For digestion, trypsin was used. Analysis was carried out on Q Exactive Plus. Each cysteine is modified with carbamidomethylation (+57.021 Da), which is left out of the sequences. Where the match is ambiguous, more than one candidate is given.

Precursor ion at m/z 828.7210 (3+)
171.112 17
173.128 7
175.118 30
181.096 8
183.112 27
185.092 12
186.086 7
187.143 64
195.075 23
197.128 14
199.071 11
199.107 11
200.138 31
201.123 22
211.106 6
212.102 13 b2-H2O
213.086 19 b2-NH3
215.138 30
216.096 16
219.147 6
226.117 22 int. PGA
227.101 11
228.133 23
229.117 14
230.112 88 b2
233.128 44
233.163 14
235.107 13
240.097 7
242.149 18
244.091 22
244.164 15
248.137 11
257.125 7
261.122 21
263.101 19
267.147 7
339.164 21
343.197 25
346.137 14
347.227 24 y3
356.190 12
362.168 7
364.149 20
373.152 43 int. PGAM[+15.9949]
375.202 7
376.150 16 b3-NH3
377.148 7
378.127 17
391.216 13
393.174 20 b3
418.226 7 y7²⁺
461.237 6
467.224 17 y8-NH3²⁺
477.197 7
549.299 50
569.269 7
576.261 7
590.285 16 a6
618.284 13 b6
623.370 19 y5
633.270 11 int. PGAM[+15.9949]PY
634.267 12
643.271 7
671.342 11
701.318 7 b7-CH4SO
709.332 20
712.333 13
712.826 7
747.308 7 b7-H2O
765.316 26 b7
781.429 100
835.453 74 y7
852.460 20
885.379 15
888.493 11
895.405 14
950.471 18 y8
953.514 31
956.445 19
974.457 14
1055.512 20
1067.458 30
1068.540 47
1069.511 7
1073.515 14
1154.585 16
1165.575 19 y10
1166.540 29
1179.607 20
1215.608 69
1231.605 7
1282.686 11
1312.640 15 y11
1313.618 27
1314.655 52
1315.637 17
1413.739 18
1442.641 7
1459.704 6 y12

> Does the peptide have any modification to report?
Yes, it has oxidation on M7.

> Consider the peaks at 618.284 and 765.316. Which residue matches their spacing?
Gap of 147.032 observed, consistent with residue mass 147.035 for methionine (M) with oxidation.

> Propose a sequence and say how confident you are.
#1 TQYPGAM[+15.9949]PYFFSQDPDYITVK 0.99
Looks chimeric with: QVQQLDFDVVVFDTAPTGHTLR, charge 3, m/z 829.43; its peaks: y1 175.118, b2 228.133, b3 356.190, y7 781.429, y8 852.460, y9 953.514, b8 974.457, y10 1068.540, b9 1073.515, y11 1215.608, y13 1413.739